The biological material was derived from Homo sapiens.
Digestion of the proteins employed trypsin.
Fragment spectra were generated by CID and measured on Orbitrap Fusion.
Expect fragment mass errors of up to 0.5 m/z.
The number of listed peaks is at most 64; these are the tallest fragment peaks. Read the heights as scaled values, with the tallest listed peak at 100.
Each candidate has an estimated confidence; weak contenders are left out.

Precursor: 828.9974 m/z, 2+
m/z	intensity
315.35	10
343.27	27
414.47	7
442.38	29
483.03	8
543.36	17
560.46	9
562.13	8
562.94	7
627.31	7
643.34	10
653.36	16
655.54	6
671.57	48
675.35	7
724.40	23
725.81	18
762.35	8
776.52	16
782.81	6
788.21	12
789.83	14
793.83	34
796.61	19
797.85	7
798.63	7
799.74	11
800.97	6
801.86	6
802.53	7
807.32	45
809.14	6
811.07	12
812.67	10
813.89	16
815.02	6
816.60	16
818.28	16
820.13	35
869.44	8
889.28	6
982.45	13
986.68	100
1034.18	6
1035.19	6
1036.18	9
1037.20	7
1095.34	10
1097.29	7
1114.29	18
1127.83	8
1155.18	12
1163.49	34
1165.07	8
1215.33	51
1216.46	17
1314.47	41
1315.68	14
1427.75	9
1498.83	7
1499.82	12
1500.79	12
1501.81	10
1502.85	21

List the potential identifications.
1. [TMT6plex]-LVTQPTLLSATAGR (99%)

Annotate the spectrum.
562.13 -> y6; 675.35 -> y7; 986.68 -> y10; 1215.33 -> y12; 1314.47 -> y13; 343.27 -> b1; 442.38 -> b2; 543.36 -> b3; 671.57 -> b4; 869.44 -> b6; 982.45 -> b7; 653.36 -> b4-H2O; 315.35 -> a1; 414.47 -> a2; 643.34 -> a4; 820.13 -> parent-H2O++; 1216.46 -> y12 M+1

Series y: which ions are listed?
y6, y7, y10, y12 and y13.

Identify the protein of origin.
AT-rich interactive domain-containing protein 3B (ARID3B, Q8IVW6), residues 46 to 59.

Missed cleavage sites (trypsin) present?
No.

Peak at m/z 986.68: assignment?
Ion: y10. m/z: 986.68. Corresponds to the last 10 residues (PTLLSATAGR), charge 1+.